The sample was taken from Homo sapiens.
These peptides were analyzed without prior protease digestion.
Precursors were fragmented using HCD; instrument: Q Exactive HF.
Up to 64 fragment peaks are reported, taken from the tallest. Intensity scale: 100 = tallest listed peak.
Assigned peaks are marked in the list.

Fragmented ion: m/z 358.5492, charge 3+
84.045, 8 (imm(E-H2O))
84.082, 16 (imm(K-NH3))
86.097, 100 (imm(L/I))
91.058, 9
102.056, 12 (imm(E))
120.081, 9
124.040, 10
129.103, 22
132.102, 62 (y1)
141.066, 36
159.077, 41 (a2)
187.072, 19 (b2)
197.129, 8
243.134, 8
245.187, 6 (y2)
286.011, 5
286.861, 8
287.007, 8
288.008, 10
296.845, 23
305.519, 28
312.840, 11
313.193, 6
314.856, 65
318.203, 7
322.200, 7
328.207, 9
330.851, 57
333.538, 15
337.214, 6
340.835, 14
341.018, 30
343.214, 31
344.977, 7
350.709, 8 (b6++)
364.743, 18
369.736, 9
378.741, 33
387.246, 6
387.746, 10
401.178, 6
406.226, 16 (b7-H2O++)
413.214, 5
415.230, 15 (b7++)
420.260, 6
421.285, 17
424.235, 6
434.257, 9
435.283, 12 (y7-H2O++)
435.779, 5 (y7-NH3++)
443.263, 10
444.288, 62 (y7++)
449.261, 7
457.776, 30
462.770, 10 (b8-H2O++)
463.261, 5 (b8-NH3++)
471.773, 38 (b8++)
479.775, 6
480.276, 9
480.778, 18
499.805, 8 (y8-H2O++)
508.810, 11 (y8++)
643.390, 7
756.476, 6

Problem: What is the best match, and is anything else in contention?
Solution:
* GETRKKELL	99%

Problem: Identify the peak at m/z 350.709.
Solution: m/z 350.709: b6++, the first 6 residues (GETRKK), charge 2+.

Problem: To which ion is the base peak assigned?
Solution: m/z 86.097 = imm(L/I); the immonium ion of leucine or isoleucine.

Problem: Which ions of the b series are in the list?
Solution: b2, b6, b7 and b8.

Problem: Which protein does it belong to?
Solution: N-acetylglucosaminyl-phosphatidylinositol de-N-acetylase (PIGL, Q9Y2B2), residues 85 to 93.